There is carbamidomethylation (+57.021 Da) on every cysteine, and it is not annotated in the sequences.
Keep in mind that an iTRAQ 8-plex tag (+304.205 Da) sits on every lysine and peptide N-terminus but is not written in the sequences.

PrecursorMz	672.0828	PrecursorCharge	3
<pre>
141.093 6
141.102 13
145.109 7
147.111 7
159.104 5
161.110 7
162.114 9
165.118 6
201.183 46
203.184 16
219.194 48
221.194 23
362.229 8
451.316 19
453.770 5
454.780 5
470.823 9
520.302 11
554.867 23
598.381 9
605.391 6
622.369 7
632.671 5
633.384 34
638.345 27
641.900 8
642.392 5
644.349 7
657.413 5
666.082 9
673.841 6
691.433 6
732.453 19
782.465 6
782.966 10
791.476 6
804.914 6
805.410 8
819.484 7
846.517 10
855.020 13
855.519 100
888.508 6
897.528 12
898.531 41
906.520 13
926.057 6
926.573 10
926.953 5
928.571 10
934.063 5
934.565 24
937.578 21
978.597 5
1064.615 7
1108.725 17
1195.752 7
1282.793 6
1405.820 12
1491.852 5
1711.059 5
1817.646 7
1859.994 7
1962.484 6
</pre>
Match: GTGLVSSPAGKK
Certainty: 0.99
Modifications: only the fixed ones | Monoisotopic mass: 2013.2351 Da | Order taken from the database: T2-G3, P8-A9, G10-K11
Peak labels:
- 633.384: b_4
- 554.867: y_5++
- 451.316: y_1
- 732.453: b_5
- 1108.725: y_5
- 906.520: b_7
- 520.302: b_3
- 782.966: b_11++ 13C
- 470.823: y_3++
- 598.381: y_6++
- 666.082: parent-H2O+++
- 362.229: b_1
- 641.900: y_7++
- 819.484: b_6
- 1195.752: y_6
- 605.391: a_4
- 782.465: b_11++
- 888.508: b_7-H2O
- 691.433: y_8++
- 1282.793: y_7
- 642.392: y_7++ 13C

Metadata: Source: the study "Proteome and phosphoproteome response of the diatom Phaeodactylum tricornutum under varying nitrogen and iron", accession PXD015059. Sample from Phaeodactylum tricornutum. Data were collected on LTQ Orbitrap Velos.